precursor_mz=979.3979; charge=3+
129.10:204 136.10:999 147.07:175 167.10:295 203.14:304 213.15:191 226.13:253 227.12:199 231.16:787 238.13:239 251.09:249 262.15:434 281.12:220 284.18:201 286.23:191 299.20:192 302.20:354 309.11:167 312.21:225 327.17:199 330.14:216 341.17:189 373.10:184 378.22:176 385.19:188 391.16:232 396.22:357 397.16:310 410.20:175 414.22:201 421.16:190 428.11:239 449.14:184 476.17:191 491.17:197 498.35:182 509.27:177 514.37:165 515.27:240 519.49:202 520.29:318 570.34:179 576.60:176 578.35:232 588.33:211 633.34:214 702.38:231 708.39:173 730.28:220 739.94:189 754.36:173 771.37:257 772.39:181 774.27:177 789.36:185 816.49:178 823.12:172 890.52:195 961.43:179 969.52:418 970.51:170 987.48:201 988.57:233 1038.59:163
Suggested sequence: TEATQGLDYVPS(ph)AGTIS(ph)PTSS(ph)LEEDK
Confidence: very weak, 30%
Not ruled out: TEATQGLDYVPSAGT(ph)IS(ph)PTSS(ph)LEEDK - very weak, 25%; TEATQGLDYVPS(ph)AGTIS(ph)PTS(ph)SLEEDK - very weak, 10%; TEATQGLDYVPSAGT(ph)IS(ph)PTS(ph)SLEEDK - very weak, 10%
Same sequence; the site is what is uncertain.
Observed mass: 2935.172 Da
Marked peaks for the first candidate: 147.07 = y(1); 262.15 = y(2); 391.16 = y(3); 520.29 = y(4); 633.34 = y(5); 988.57 = y(8); 231.16 = b(2); 302.20 = b(3); 588.33 = b(6); 816.49 = b(8); 702.38 = y(6)-H3PO4; 890.52 = y(8)-H3PO4; 987.48 = y(9)-H3PO4; 213.15 = b(2)-H2O; 284.18 = b(3)-H2O; 385.19 = b(4)-H2O; 570.34 = b(6)-H2O; 961.43 = b(9)-H2O; 203.14 = a(2); 136.10 = imm(Y)

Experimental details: The sample originates from Mus musculus. These spectra were measured on Orbitrap Fusion Lumos. The fragment scans are low resolution (about ±0.5 m/z).